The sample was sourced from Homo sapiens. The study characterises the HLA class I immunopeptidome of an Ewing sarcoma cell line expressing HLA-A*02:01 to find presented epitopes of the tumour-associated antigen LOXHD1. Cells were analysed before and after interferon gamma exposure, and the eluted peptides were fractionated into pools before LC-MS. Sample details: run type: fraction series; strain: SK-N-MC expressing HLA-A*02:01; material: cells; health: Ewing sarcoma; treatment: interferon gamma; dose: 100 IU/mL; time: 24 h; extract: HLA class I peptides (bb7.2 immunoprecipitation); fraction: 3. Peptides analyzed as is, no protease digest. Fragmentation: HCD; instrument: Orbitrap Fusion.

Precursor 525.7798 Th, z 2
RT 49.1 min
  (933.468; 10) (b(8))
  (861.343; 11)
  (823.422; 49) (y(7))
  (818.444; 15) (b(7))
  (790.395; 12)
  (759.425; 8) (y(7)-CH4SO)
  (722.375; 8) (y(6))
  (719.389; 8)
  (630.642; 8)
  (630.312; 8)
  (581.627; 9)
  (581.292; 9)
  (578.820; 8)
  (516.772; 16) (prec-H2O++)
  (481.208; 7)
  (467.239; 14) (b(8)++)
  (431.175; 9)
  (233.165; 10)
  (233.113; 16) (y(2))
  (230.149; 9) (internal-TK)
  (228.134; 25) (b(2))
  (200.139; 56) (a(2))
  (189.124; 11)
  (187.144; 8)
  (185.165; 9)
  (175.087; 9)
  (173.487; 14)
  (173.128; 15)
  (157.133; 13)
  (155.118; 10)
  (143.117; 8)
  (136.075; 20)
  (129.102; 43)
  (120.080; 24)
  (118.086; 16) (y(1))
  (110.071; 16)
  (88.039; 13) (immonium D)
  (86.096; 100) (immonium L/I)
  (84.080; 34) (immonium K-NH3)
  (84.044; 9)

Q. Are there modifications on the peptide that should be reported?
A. Yes, this peptide has oxidation on M5.

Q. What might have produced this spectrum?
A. NITKM[Oxidation]LTDV (0.95)

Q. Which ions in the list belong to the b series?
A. b2, b7 and b8.

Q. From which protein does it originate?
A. Potassium voltage-gated channel subfamily A member 2 (KCNA2, P16389), residues 491 to 499.